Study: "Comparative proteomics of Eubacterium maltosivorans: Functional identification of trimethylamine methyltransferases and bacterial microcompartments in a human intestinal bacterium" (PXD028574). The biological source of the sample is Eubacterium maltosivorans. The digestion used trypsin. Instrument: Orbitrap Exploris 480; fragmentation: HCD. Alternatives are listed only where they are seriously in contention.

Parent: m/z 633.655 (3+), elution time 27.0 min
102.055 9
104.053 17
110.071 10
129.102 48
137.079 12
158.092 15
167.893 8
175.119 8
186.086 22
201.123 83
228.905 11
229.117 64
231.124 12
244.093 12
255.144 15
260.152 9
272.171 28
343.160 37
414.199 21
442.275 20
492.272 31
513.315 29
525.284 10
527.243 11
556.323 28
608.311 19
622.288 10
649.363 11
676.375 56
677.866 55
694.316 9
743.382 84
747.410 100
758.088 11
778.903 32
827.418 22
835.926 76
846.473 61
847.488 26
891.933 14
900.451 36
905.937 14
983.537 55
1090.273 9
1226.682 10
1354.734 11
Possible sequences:
  VENAMGADKHVAYAAVPR (confident)
Formula: C82H131N25O25S | Calculated monoisotopic mass: 1897.9469 Da | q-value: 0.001 | Taxon: Eubacterium maltosivorans | Precursor neutral mass: 1897.943 Da | Stretches of unproven order: A15-V16
Marked peaks: 102.055 E immonium; 104.053 M immonium; 110.071 H immonium; 158.092 y1-NH3; 175.119 y1; 186.086 internal NA; 201.123 a2; 229.117 b2; 244.093 internal EN; 255.144 y2-NH3; 272.171 y2; 343.160 b3; 414.199 b4; 442.275 y4; 492.272 y9++; 513.315 y5; 527.243 b10++; 556.323 y10++; 649.363 y12++; 676.375 y6; 677.866 y13++; 743.382 y14++; 747.410 y7; 778.903 y15++; 827.418 y16-NH3++; 835.926 y16++; 846.473 y8; 891.933 y17-NH3++; 900.451 y17++; 983.537 y9; 1226.682 y11; 1354.734 y13